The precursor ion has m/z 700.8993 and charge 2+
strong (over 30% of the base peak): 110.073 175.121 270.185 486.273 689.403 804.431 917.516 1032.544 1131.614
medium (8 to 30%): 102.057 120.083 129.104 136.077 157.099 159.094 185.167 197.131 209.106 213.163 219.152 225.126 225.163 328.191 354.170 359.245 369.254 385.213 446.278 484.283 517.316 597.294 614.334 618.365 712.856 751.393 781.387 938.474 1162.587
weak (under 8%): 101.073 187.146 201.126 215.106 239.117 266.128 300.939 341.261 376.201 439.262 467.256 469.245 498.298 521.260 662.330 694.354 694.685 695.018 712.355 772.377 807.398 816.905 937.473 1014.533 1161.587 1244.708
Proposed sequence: GVIVDIDATASAIR [0.99]
Mods: none
Chemical formula: C60H105N17O21
Explained peaks:
a2 129.104
b2 157.099
y1 175.121
internal-VI-CO 185.167
internal-VI 213.163
internal-VD 215.106
b3 270.185
internal-IVD 328.191
a4 341.261
y3 359.245
b4 369.254
y4 446.278
b5 484.283
y5 517.316
y12-NH3++ 614.334
y6 618.365
y7 689.403
y8 804.431
y9 917.516
y10-H2O 1014.533
y10 1032.544
y11 1131.614
y12 1244.708

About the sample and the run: Experimental condition: material: bacterial cells; medium: meat simulation medium; time: exponential growth phase. The peptides result from digestion with trypsin. Mass spectrometer Q Exactive HF-X, fragmentation HCD.